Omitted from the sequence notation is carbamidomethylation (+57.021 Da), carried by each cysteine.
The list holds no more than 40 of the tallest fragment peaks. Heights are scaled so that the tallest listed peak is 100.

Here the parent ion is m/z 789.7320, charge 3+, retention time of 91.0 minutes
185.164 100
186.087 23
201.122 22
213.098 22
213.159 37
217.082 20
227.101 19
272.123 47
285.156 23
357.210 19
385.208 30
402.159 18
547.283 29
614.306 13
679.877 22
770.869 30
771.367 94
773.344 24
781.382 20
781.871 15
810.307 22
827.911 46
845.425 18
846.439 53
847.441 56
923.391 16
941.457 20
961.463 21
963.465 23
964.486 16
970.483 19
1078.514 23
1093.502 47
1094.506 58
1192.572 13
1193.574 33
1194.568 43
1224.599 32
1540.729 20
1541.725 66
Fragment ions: {"185.164": "a_2", "213.159": "b_2", "614.306": "b_6", "770.869": "y_13(2+)", "771.367": "y_13(2+) M+1", "941.457": "y_8", "1540.729": "y_13", "1541.725": "y_13 M+1"}
Top candidate: LVSEGQVLPEMEIHLQTDAEK as its M+1 isotope
Estimated probability: 35%

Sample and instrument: Sample: Cricetulus griseus. Conditions of this sample: strain: CHO-K1 (monoclonal antibody producing); material: cells; medium: SFM-II; treatment: temperature shift to 31 °C. The protease here was trypsin. The measurements used Orbitrap Eclipse as the mass spectrometer and HCD for fragmentation.